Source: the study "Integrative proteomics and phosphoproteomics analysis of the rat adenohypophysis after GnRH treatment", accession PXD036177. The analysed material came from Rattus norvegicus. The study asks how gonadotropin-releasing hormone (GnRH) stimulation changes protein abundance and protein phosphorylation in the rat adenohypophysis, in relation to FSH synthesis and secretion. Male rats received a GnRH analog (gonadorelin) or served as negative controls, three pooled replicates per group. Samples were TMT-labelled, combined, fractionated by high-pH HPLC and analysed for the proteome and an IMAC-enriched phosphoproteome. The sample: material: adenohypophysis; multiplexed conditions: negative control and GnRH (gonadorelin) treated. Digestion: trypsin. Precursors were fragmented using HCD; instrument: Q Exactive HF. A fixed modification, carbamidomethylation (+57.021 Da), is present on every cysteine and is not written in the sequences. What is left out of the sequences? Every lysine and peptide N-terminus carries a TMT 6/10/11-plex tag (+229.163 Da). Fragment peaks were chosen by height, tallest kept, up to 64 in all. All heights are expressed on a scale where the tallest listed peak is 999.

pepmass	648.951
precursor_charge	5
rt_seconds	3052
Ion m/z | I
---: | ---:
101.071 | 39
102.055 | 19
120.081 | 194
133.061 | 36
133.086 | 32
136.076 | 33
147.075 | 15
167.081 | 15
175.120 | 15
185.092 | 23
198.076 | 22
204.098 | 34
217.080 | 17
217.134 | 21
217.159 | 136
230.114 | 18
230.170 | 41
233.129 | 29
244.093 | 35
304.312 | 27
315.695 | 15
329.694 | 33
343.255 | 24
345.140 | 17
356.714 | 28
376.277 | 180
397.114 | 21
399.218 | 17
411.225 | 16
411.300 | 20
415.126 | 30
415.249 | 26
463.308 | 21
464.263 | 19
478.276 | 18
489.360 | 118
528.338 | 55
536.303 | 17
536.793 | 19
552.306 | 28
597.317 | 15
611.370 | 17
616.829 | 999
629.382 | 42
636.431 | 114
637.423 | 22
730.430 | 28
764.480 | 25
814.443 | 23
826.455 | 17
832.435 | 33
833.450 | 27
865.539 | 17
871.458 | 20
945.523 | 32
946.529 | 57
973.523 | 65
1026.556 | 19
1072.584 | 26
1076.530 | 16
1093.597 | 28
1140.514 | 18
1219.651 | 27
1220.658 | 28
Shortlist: {"GQLTTDQVFPYPSVLNEEQTQFLK": 0.99}
Cleavages seen: 12 of 23
Measured neutral mass: 3239.719 Da
Peak annotations: 101.071 imm Q, 102.055 imm E, 120.081 imm F, 136.076 imm Y, 230.170 intact tag, 345.140 internal-TDQ, 376.277 y1, 415.249 b2, 489.360 y2, 528.338 b3, 611.370 b4-H2O, 629.382 b4, 636.431 y3, 730.430 b5, 764.480 y4, 865.539 y5, 945.523 a7, 973.523 b7, 1072.584 b8, 1219.651 b9, 1220.658 b9 M+1